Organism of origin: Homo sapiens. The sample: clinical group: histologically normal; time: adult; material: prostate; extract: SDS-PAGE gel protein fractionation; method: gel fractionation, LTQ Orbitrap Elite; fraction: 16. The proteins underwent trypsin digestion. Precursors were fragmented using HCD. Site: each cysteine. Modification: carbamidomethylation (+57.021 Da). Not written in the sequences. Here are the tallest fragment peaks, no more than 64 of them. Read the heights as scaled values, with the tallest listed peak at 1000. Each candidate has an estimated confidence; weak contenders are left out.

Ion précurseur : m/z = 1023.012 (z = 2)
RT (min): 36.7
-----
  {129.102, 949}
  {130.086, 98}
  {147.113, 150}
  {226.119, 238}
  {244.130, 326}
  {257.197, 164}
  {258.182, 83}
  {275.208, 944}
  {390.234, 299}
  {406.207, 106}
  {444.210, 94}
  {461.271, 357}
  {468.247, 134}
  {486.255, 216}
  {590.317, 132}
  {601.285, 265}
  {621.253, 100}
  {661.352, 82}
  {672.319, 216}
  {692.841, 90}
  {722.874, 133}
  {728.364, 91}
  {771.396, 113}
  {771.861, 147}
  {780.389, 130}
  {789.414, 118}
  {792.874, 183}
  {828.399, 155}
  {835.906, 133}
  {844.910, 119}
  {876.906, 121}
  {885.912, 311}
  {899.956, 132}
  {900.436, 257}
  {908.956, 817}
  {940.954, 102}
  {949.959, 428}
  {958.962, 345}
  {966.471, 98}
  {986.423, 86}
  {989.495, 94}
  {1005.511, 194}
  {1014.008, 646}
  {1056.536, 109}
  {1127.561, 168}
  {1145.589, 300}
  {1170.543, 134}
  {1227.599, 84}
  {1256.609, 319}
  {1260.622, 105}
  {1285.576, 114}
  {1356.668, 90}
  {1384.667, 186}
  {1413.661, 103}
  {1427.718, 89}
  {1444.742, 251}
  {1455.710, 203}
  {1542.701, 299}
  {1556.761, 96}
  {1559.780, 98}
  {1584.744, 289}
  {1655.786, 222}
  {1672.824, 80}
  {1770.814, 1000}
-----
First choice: LDKEN[Deamidated]AIDRAEQAEADKK (tentative) / LDKEN[Deamidated]ALDRAEQAEADKK (tentative)
These differ only by I and L, which have the same mass.
Precursor neutral mass: 2044.009 Da
Peaks accounted for (best match): 1770.814: b16 | 129.102: y1-H2O | 275.208: y2 | 908.956: y16^2+ | 1014.008: precursor-H2O^2+ | 949.959: b17^2+ | 461.271: y4 | 244.130: DK internal | 1256.609: b11 | 885.912: b16^2+ | 1145.589: y10 | 390.234: y3 | 1584.744: b14 | 601.285: b5 | 900.436: b8 | 1444.742: y13 | 1655.786: b15 | 672.319: b6 | 486.255: b4 | 1455.710: b13 | 1384.667: b12 | 792.874: b14^2+ | 1127.561: b10 | 257.197: y2-H2O | 828.399: b15^2+ | 147.113: y1 | 468.247: b4-H2O | 722.874: y13^2+ | 835.906: y15-H2O^2+ | 899.956: y16-H2O^2+ | 590.317: y5 | 780.389: y14^2+ | 876.906: b16-H2O^2+ | 844.910: y15^2+ | 789.414: y7 | 771.396: y7-H2O | 1056.536: b9 | 1260.622: y11 | 940.954: b17-H2O^2+ | 966.471: y17^2+ | 1559.780: y14 | 130.086: y1-NH3 | 1556.761: a14 | 989.495: y9 | 444.210: KEN[Deamidated]A internal | 728.364: b13^2+ | 692.841: b12^2+ | 1356.668: y12-NH3 | 1427.718: y13-NH3 | 258.182: y2-NH3 | 661.352: y6